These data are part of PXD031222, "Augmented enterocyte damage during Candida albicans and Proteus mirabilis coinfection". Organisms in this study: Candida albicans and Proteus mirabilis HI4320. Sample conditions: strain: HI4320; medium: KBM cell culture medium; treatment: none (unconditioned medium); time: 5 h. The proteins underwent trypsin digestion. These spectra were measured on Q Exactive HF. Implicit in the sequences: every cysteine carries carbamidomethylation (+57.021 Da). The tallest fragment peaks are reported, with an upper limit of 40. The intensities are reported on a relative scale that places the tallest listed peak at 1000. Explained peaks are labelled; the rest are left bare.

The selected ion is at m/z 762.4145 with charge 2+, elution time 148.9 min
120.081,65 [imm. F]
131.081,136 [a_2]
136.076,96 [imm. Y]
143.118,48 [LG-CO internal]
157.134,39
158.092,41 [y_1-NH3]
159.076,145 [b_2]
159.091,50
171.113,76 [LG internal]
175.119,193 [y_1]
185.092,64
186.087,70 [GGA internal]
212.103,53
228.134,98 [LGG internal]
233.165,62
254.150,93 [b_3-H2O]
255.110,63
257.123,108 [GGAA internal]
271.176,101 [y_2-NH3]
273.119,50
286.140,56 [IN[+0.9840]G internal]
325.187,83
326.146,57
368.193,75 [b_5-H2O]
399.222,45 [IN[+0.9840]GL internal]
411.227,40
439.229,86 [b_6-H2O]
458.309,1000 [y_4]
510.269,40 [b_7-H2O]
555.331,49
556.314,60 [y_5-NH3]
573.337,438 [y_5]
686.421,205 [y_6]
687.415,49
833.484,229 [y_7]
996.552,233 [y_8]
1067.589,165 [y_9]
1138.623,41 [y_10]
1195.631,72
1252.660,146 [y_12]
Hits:
1. SALGGAAYFIN[+0.9840]GLLR | confident, 99%
Mods: deamidation on N11
Theoretical neutral mass: 1522.8144 Da
Bonds covered: 10 of 14
Protein match: Probable lipid kinase YegS-like (PMI1591, B4EYA5)
Location: 155-169
Organism: Proteus mirabilis
Precursor neutral mass: 1522.814 Da